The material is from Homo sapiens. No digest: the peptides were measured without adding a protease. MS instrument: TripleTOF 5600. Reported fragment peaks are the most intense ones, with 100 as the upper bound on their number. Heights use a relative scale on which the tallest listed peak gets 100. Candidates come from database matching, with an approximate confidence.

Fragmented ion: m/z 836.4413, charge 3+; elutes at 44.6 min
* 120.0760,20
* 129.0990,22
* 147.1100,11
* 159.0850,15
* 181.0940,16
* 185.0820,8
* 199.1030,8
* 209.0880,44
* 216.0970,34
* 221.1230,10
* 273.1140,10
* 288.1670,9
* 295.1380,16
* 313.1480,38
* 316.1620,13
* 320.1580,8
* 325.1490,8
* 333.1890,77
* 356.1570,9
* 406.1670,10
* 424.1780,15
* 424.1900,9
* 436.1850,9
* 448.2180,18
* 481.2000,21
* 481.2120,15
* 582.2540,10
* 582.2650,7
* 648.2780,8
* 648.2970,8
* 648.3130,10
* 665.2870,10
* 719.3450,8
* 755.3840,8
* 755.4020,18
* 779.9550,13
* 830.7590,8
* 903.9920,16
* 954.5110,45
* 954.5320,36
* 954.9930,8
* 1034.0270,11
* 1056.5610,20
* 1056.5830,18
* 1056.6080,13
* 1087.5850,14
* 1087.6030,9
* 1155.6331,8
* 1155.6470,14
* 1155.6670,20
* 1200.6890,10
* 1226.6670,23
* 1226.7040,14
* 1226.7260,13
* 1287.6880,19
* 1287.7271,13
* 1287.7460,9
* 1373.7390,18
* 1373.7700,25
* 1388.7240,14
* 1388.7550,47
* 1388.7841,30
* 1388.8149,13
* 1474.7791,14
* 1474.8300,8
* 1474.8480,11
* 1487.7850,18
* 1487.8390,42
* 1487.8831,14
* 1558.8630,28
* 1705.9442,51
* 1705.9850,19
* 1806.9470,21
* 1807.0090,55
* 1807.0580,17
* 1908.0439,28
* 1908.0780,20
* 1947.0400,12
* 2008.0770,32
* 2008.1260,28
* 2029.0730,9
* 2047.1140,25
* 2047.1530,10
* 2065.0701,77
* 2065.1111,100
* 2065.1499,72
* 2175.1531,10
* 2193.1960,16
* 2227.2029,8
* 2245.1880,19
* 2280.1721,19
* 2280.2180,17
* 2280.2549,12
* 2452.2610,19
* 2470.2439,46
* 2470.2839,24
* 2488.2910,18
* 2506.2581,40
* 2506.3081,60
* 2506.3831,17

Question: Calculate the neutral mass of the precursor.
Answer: Result 2506.302 Da; calc: (m/z − 1.00728) × 3.

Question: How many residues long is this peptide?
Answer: The peptide has 23 residues.

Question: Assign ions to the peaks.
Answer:
- 333.1890: y2
- 1705.9442: y15
- 1388.7550: y12
- 954.5110: y17++
- 209.0880: b2-H2O
- 1487.8390: y13
- 313.1480: internal-PSQ
- 216.0970: y3-NH3++
- 1908.0439: y17
- 1558.8630: y14
- 129.0990: y1-H2O
- 481.2000: b5-H2O
- 1806.9470: y16
- 1287.6880: y11
- 448.2180: y3
- 903.9920: y16++
- 295.1380: internal-PSQ-H2O
- 424.1780: b4-H2O
- 1087.5850: y9
- 316.1620: y2-NH3
- 779.9550: y14++
- 147.1100: y1
- 1200.6890: y10
- 582.2540: b6-H2O
- 2175.1531: b21
- 830.7590: prec-NH3+++
- 719.3450: y6
- 199.1030: a2
- 320.1580: internal-TFA
- 648.2970: y5

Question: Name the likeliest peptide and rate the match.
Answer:
* EPSQGTTTFAVTSILRVAAEDWK (99%)